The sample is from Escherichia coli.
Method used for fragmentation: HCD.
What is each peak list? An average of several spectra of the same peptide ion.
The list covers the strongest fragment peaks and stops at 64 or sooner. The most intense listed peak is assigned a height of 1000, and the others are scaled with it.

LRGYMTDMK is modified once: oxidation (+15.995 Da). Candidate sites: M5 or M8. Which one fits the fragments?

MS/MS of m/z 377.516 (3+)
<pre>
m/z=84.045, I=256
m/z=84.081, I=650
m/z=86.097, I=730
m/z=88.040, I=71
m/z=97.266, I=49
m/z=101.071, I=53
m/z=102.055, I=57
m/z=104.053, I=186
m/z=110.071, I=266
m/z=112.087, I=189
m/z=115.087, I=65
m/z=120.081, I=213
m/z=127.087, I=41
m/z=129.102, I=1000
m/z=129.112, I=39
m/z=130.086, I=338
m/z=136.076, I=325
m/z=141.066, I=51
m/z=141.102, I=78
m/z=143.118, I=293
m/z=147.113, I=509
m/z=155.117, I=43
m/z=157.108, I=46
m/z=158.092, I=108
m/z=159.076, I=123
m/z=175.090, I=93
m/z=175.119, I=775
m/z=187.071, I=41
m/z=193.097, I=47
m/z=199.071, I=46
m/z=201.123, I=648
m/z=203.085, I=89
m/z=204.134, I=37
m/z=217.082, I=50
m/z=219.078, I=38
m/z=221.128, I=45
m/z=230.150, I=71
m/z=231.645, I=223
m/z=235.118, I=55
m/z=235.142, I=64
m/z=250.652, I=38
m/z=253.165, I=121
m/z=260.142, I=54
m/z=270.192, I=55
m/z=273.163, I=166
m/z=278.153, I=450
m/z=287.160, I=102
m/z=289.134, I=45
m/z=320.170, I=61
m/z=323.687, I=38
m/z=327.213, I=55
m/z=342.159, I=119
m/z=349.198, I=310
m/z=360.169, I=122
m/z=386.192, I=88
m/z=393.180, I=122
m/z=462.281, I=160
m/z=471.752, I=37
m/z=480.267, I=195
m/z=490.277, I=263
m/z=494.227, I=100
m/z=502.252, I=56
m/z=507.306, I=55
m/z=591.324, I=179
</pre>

Ion evidence (y2+ at 278.153, y3+ at 393.180 and y4+ at 494.227) fits M5, not M8. LRGYM(ox)TDMK, with M5 as the site.

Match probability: 99%
Peak labels: K-NH3 immonium at 84.081, L/I immonium at 86.097, D immonium at 88.040, M immonium at 104.053, R-NH3 immonium at 112.087, b2-NH3++ at 127.087, y1-H2O+ at 129.102, R immonium at 129.112, y1-NH3+ at 130.086, Y immonium at 136.076, y1+ at 147.113, b2-NH3+ at 253.165, y2-H2O+ at 260.142, b2+ at 270.192, y2+ at 278.153, b3+ at 327.213, y3+ at 393.180, a4+ at 462.281, b4+ at 490.277, y4+ at 494.227